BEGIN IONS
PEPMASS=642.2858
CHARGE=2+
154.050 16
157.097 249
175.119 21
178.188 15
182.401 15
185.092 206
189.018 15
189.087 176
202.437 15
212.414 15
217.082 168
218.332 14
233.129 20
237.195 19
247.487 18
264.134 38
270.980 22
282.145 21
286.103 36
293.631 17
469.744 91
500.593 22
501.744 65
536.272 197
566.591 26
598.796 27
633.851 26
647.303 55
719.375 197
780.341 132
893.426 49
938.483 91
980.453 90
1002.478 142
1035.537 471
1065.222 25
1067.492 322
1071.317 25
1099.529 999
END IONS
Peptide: SESSLDEPYEK - 0.99
Molecular formula: C54H82N12O24; Intensity explained: 29%; Bonds covered: 5 of 10; Protein: FERM domain-containing protein 4A (Frmd4a, Q8BIE6); Location: 598-608; Protein's organism: Mus musculus; Measured neutral mass: 1282.557 Da; Peptide ends: one end was not made by the enzyme
Matched peaks: 189.087 -> a2, 217.082 -> b2, 286.103 -> b3-H2O, 536.272 -> y4, 647.303 -> y5-H2O, 780.341 -> y6, 893.426 -> y7, 980.453 -> y8, 1067.492 -> y9

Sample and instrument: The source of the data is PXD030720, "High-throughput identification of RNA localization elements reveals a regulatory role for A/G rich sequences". Species: Mus musculus. Protein digestion was performed with trypsin. For these measurements the instrument was Q Exactive HF. The software merged each recognised isotope cluster into one peak at charge 1.